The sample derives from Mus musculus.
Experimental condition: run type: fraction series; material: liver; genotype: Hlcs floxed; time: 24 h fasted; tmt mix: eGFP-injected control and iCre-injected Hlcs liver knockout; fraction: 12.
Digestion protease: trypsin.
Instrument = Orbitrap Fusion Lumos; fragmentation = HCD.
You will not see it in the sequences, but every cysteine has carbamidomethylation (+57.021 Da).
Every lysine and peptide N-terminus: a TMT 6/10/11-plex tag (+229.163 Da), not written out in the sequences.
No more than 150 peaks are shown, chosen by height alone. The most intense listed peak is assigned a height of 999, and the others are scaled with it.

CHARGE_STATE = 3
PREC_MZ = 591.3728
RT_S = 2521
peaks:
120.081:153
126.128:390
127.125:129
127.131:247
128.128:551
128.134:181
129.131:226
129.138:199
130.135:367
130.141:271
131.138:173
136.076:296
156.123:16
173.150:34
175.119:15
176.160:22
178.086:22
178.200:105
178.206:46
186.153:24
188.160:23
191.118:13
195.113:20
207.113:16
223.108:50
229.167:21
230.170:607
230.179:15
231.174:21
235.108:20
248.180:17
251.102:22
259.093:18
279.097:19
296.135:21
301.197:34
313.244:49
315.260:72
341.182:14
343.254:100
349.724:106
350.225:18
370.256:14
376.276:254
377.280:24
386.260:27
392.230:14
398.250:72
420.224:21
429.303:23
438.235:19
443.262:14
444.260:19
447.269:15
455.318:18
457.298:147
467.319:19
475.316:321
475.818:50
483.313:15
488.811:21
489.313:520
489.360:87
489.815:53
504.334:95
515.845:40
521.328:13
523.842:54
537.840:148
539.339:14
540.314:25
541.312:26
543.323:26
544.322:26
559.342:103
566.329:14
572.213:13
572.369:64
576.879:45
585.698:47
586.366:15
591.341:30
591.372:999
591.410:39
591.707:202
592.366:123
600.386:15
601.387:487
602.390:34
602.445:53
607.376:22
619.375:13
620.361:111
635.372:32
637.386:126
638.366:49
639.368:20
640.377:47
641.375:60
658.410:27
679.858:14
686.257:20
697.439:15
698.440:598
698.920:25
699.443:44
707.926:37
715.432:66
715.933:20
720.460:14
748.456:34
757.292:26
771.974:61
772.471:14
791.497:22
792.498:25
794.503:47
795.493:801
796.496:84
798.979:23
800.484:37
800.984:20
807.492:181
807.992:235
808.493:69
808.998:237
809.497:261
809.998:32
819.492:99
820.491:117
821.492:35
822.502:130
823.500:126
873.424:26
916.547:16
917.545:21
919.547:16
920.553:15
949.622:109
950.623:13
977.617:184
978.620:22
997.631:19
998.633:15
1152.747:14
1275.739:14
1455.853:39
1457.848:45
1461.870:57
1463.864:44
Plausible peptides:
#1 LNYKPPPQK (confidence 0.99)
Theoretical neutral mass: 1771.0965 Da
Share of listed intensity explained: 67%
Backbone bonds with an ion: 8 of 8
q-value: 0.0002
Protein match: Rho GDP-dissociation inhibitor 2 (Arhgdib, Q61599)
Residues: 21-29
Residues the ladder does not order: none
What each peak is: 376.28 -> y1 | 504.33 -> y2 | 601.39 -> y3 | 301.20 -> y3(2+) | 698.44 -> y4 | 349.72 -> y4(2+) | 795.49 -> y5 | 398.25 -> y5(2+) | 1152.75 -> y6 | 576.88 -> y6(2+) | 658.41 -> y7(2+) | 715.43 -> y8(2+) | 343.25 -> b1 | 457.30 -> b2 | 620.36 -> b3 | 977.62 -> b4 | 489.31 -> b4(2+) | 537.84 -> b5(2+) | 586.37 -> b6(2+) | 698.92 -> b8(2+) | 315.26 -> a1 | 429.30 -> a2 | 949.62 -> a4 | 585.70 -> parent-NH3(3+) | 591.37 -> parent(3+) | 195.11 -> PP internal | 420.22 -> PPPQ internal | 455.32 -> KP internal | 521.33 -> YK internal | 635.37 -> NYK internal | 136.08 -> immonium Y | 230.17 -> cleaved tag | 126.13 -> reporter | 127.13 -> reporter | 127.13 -> reporter | 128.13 -> reporter | 128.13 -> reporter | 129.13 -> reporter | 129.14 -> reporter | 130.14 -> reporter | 130.14 -> reporter | 131.14 -> reporter | 231.17 -> cleaved tag+i | 350.23 -> y4(2+)+i | 377.28 -> y1+i | 489.82 -> b4(2+)+i | 591.71 -> parent(3+)+i | 602.39 -> y3+i | 699.44 -> y4+i | 715.93 -> y8(2+)+i | 796.50 -> y5+i | 950.62 -> a4+i | 978.62 -> b4+i